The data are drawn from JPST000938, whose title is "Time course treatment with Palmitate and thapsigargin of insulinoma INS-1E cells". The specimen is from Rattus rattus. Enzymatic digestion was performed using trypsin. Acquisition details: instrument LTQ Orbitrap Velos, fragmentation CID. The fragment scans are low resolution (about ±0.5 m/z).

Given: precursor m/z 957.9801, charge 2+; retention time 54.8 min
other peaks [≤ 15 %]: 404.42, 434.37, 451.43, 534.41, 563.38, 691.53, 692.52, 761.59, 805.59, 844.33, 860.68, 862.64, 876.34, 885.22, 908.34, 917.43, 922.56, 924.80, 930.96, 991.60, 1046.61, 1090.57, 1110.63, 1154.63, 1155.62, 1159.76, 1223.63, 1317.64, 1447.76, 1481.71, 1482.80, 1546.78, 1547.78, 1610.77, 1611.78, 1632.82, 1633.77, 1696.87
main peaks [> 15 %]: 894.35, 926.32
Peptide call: (itraq8)-EEELGEYYM(ox)K(itraq8)
Chance of being right: 99%
Alternatives: -
Calculated mass: 1913.9542 Da; Intensity explained: 19%; Cleavages seen: 9 of 9; Residues whose order the peaks leave open: none
Fragment assignments: y1 451.43, y3 761.59, y4 924.80, y6 1110.63, y7 1223.63, y9 1481.71, b2 563.38, b3 692.52, b4 805.59, b5 862.64, b6 991.60, b7 1154.63, b8 1317.64, b7 M+1 1155.62, y9 M+1 1482.80